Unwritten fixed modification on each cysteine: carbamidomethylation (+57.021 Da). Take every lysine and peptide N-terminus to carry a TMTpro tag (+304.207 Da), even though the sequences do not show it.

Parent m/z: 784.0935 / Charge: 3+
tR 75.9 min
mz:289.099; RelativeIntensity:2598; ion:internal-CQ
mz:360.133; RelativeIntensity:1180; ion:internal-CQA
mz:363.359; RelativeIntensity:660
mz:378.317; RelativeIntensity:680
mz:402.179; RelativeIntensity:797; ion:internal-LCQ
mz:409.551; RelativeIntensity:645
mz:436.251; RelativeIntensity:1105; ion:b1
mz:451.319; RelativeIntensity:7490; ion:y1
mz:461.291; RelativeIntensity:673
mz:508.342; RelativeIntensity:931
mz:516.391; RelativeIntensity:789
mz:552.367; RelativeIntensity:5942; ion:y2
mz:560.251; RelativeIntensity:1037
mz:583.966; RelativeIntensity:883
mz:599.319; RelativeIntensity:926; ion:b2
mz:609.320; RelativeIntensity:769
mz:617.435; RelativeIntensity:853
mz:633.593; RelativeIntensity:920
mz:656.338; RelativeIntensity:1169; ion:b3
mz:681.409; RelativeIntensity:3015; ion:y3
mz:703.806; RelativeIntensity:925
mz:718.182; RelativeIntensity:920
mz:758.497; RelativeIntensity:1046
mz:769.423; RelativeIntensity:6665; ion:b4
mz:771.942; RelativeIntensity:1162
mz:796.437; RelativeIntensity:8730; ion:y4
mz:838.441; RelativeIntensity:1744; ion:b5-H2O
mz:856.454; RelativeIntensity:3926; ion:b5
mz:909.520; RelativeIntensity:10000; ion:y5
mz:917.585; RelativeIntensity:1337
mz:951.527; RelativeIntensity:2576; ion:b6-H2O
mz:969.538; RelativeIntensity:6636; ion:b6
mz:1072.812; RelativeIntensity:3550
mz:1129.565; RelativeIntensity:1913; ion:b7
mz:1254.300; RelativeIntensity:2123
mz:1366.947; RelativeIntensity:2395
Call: MYGISLCQAILDETK, 0.99
Modifications: only the fixed ones
Chemical formula: C91[13C]14H174N20[15N]4O31S2
Bonds covered: 12 of 14
Source protein: Annexin A1 (ANXA1, P04083)
Protein positions: 318-332
Order not fixed by the main ion series: Q8-I10

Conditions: Organism of origin: Homo sapiens. Sample conditions: run type: fraction series; extract: whole proteome (no phospho-enrichment); tmt channels: vehicle (DMSO) or ALK inhibitor (AL1), monoculture or coculture with fibroblasts, 4 replicates each; fraction: 20. Protein digestion was performed with trypsin. Instrument used: Q Exactive.